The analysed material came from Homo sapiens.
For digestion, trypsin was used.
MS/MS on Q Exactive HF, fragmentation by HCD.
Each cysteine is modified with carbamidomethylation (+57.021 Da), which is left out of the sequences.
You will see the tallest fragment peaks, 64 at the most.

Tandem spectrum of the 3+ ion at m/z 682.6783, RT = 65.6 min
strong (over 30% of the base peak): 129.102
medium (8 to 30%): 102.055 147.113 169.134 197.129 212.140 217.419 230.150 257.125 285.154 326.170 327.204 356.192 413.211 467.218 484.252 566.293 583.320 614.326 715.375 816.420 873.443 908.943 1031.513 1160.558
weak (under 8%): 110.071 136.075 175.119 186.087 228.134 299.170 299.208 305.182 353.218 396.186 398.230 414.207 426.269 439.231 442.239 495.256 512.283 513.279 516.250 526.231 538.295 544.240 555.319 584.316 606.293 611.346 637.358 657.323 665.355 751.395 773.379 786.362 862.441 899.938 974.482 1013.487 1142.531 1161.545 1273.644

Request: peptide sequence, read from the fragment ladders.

A neutral mass of 2045.013 Da follows from the precursor at m/z 682.6783 with charge 3+.

Reading the y ions from the C-terminus, with water plus a proton (19.018) as the start:
y1 147.113: +128.095 = K
y3 305.182: +158.069 = possibly A + S, or G + T (order not shown)
y4 442.239: +137.057 = H
y5 513.279: +71.040 = A
y6 614.326: +101.047 = T
y7 715.375: +101.049 = T
y8 816.420: +101.045 = T
y9 873.443: +57.023 = G
y10 974.482: +101.039 = T
y11 1031.513: +57.031 = G
y12 1160.558: +129.045 = E
y13 1273.644: +113.086 = L/I
From the end of the y ladder to the whole peptide (MH+): 772.38 = a stretch of undetermined residues

From a start of one proton (1.007), the b ions read from the N-terminal end:
b2 230.150: +229.143 = possibly K + T (order not shown)
b3 327.204: +97.054 = P
b4 426.269: +99.065 = V
b5 555.319: +129.050 = E
b7 773.379: +218.060 = possibly A + M(+15.99), or M + S (order not shown)

Partial sequence: (229.143 Da)PVE(218.060 Da)LEGTGTTTAH(158.069 Da)K. Any L could be I.

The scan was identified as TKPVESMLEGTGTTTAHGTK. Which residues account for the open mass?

Gap 229.143 -> TK (229.143)
Gap 218.060 -> SM (218.073)
Gap 158.069 -> GT (158.069)
Peptide mass: 2045.010 Da (calculated).

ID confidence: 99%
Labelled peaks:
147.113,y1+
305.182,y3+
442.239,y4+
513.279,y5+
614.326,y6+
715.375,y7+
816.420,y8+
873.443,y9+
974.482,y10+
1031.513,y11+
1160.558,y12+
1273.644,y13+
908.943,y18++
606.293,y18+++
230.150,b2+
327.204,b3+
426.269,b4+
555.319,b5+
773.379,b7+
899.938,b18++
129.102,y1-H2O+
1013.487,y11-H2O+
1142.531,y12-H2O+
212.140,b2-H2O+
538.295,b5-NH3+
657.323,b13-H2O++
299.208,a3+
326.170,int PVE
102.055,immonium E
110.071,immonium H